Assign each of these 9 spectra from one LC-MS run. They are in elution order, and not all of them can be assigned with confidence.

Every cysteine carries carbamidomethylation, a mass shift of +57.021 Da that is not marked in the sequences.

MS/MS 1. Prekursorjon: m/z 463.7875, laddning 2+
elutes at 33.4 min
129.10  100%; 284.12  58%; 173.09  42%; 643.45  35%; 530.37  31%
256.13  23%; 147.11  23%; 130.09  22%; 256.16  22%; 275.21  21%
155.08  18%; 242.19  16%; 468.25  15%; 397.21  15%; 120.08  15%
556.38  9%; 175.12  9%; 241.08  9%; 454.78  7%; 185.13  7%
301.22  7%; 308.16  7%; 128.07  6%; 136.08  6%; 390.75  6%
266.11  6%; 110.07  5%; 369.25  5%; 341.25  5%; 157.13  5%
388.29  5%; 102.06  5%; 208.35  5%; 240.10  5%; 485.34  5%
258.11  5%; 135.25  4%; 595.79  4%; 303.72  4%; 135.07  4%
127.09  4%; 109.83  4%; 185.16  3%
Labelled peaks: 102.06 -> Imm-E, 128.07 -> a1, 129.10 -> y1-H2O, 130.09 -> y1-NH3, 147.11 -> y1, 157.13 -> int LA-CO, 185.13 -> int LA, 242.19 -> int LK, 256.13 -> a2, 256.16 -> int LAA, 266.11 -> b2-H2O, 275.21 -> y2, 284.12 -> b2, 388.29 -> y3, 397.21 -> b3, 454.78 -> p-H2O^2, 468.25 -> b4, 530.37 -> y5, 643.45 -> y6
Suggested sequence: (+26)-EQLAALKK
Certainty: probable, 90%
Mods: an acetaldehyde adduct on the N-terminus
Cleavages seen: 6 of 7
Protein's organism: Homo sapiens

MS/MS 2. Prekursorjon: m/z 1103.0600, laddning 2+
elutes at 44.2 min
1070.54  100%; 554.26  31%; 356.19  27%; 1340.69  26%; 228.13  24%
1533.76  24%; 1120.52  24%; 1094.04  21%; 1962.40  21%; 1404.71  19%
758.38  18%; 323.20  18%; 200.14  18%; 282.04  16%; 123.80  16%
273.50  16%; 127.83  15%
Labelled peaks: 200.14 -> a2, 228.13 -> b2, 356.19 -> b3, 554.26 -> b5-H2O, 758.38 -> y13-H2O^2, 1070.54 -> p-CH4SO^2, 1094.04 -> p-NH3^2, 1120.52 -> y9, 1404.71 -> y12, 1533.76 -> y13
Suggested sequence: NLQSEVEGVKNIM(ox)TQNVER as its M+1 isotope
Certainty: probable, 90%
Mods: oxidation on M13
Cleavages seen: 5 of 18
Protein's organism: Homo sapiens

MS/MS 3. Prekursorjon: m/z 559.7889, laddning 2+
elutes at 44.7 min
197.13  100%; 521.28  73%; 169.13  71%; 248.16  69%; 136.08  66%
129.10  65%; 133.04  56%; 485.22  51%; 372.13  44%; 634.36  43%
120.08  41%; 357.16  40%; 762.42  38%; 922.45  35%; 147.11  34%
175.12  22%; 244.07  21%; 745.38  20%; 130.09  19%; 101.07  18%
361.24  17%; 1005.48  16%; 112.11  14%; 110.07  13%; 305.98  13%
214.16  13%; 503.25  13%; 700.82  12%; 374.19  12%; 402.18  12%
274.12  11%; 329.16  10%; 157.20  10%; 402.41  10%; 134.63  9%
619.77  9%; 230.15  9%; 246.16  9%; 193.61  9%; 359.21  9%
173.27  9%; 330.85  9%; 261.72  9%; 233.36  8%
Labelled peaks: none
Suggested sequence: unknown

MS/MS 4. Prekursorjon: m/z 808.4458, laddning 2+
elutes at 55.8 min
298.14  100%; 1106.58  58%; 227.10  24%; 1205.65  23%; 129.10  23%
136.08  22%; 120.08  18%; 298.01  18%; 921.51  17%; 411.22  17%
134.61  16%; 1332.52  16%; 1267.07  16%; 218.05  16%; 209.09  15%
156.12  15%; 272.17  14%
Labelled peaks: 136.08 -> Imm-Y, 209.09 -> b2-H2O, 227.10 -> b2, 272.17 -> y2, 298.14 -> b3, 411.22 -> b4, 921.51 -> y8, 1106.58 -> y10, 1205.65 -> y11
Suggested sequence: (fo)-TPALVNAAVTYSKPR
Certainty: unlikely, 30%
Could also be: T(fo)PALVNAAVTYSKPR (unlikely, 10%)

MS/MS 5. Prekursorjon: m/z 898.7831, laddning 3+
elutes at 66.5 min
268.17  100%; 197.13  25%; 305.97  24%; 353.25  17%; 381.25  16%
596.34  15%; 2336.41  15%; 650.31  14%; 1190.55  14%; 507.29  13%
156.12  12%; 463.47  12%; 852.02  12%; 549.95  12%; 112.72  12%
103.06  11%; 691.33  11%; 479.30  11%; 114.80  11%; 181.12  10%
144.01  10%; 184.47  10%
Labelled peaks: 197.13 -> b2, 268.17 -> b3, 353.25 -> a4, 381.25 -> b4, 507.29 -> b6-H2O, 596.34 -> b7, 650.31 -> y6, 1190.55 -> y11
Suggested sequence: (+26)-LGALSGAAALGFASYGAHGAQFPDAYGK
Certainty: possible, 40%

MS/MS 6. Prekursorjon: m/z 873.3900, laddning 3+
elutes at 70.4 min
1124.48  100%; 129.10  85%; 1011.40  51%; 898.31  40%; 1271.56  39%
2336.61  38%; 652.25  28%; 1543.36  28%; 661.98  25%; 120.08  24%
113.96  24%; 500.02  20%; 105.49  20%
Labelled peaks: 120.08 -> Imm-F, 652.25 -> y5, 898.31 -> y7, 1011.40 -> y8, 1124.48 -> y9, 1271.56 -> y10
Suggested sequence: N(deam)GNQAFNEDNLKFILMDCMEGR as its M+1 isotope
Certainty: unlikely, 25%
Could also be: NGN(deam)QAFNEDNLKFILMDCMEGR as its M+1 isotope (unlikely, 10%); NGNQAFNEDN(deam)LKFILMDCMEGR as its M+1 isotope (unlikely, 10%); NGNQAFN(deam)EDNLKFILMDCMEGR as its M+1 isotope (unlikely, 10%)

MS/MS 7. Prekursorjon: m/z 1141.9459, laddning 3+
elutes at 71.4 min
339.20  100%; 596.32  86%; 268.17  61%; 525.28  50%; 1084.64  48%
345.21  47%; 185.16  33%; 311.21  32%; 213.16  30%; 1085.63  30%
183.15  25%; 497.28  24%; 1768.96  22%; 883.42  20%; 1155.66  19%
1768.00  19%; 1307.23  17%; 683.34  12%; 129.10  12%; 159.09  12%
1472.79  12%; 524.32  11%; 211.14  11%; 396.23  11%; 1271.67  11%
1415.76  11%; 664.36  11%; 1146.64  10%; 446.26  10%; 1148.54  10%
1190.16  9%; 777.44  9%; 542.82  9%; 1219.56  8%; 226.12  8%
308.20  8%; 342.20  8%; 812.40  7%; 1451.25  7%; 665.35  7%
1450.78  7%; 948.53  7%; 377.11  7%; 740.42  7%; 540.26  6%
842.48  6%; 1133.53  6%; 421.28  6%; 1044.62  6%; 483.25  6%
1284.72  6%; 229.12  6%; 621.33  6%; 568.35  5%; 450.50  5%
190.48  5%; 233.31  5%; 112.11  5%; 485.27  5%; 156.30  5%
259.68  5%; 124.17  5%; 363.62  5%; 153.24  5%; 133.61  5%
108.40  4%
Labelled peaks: 112.11 -> a1, 129.10 -> y1-H2O, 159.09 -> Imm-W, 183.15 -> a2, 211.14 -> b2, 226.12 -> int PQ, 268.17 -> b3, 308.20 -> int PPI, 311.21 -> a4, 339.20 -> b4, 345.21 -> y3, 396.23 -> int PQGL, 446.26 -> y4, 497.28 -> a5, 524.32 -> int PQGLK, 525.28 -> b5, 542.82 -> y10^2, 568.35 -> int PPIIF, 596.32 -> b6, 664.36 -> y6, 665.35 -> b7-H2O, 683.34 -> b7, 777.44 -> y7, 812.40 -> b8, 883.42 -> b9, 948.53 -> y18^2, 1084.64 -> y10, 1133.53 -> b11, 1155.66 -> y11, 1284.72 -> y12, 1472.79 -> y14, 1768.00 -> y17
Suggested sequence: (+26)-LAGAWASEAYSPQGLKPVVSTEAPPIIFATPTK
Certainty: probable, 90%
Mods: an acetaldehyde adduct on the N-terminus
Cleavages seen: 19 of 32
Protein's organism: Homo sapiens

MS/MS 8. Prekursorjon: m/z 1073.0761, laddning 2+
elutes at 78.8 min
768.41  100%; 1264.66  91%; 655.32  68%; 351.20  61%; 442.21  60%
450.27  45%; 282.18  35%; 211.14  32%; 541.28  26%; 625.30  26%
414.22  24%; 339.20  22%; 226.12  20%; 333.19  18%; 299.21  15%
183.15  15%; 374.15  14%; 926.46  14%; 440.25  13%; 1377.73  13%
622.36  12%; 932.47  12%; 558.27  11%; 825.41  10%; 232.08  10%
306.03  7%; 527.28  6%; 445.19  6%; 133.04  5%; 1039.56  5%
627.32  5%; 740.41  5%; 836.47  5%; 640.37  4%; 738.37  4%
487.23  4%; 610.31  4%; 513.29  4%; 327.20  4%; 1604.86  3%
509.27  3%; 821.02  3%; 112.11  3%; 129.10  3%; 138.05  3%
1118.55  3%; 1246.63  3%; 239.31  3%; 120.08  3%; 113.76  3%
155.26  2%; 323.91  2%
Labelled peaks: 112.11 -> a1, 129.10 -> y1-H2O, 133.04 -> Imm-C(cam), 183.15 -> a2, 211.14 -> b2, 226.12 -> int PQ, 232.08 -> int AC, 282.18 -> b3, 327.20 -> int VNL, 333.19 -> y2, 339.20 -> int IPQ, 374.15 -> int CVN, 414.22 -> a4, 440.25 -> int PQIT, 442.21 -> b4, 445.19 -> int ACVN, 487.23 -> int CVNL, 513.29 -> a5, 527.28 -> int PQITS, 541.28 -> b5, 625.30 -> y4, 627.32 -> a6, 640.37 -> int PQITSI, 655.32 -> b6, 738.37 -> y5, 740.41 -> a7, 768.41 -> b7, 825.41 -> y6, 926.46 -> y7, 1039.56 -> y8, 1246.63 -> y10-H2O, 1264.66 -> y10, 1377.73 -> y11, 1604.86 -> y13
Suggested sequence: (+26)-LAACVNLIPQITSIYEWK
Certainty: probable, 90%
Mods: an acetaldehyde adduct on the N-terminus
Cleavages seen: 13 of 17
Protein's organism: Homo sapiens

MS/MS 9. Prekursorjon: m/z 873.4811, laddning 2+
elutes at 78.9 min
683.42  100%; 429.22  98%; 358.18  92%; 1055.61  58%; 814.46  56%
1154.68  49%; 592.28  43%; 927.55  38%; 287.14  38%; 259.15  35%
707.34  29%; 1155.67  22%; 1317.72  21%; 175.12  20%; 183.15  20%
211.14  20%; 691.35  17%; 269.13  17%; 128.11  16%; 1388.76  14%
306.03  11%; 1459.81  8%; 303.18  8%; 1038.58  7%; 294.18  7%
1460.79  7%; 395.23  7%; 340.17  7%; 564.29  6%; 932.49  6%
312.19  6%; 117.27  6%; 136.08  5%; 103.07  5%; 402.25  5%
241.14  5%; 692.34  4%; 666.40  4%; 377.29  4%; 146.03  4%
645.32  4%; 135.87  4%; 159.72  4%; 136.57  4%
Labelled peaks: 136.08 -> Imm-Y, 175.12 -> y1, 259.15 -> a2, 269.13 -> b2-H2O, 287.14 -> b2, 294.18 -> b3-CH4SO, 303.18 -> y2, 340.17 -> b3-H2O, 358.18 -> b3, 402.25 -> y3, 429.22 -> b4, 564.29 -> a5, 592.28 -> b5, 666.40 -> y6-NH3, 683.42 -> y6, 691.35 -> b6, 814.46 -> y7, 927.55 -> y8, 932.49 -> b8, 1038.58 -> y9-NH3, 1055.61 -> y9, 1154.68 -> y10, 1317.72 -> y11, 1388.76 -> y12, 1459.81 -> y13
Suggested sequence: (+26)-LM(ox)AAYVQLMPALVQR
Certainty: probable, 90%
Mods: an acetaldehyde adduct on the N-terminus and oxidation on M2
Cleavages seen: 11 of 14
Protein's organism: Homo sapiens

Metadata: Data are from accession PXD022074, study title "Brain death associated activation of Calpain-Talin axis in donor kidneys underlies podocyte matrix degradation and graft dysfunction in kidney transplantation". The origin of the sample is Homo sapiens. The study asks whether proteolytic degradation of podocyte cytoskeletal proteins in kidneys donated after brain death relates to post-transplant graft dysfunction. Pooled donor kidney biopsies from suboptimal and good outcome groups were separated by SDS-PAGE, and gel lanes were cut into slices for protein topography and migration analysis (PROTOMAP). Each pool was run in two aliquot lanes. The sample: run type: fraction series; material: kidney cortex biopsy, pooled; fraction: gel slice 23. Protease: trypsin. Instrument: Q Exactive HF.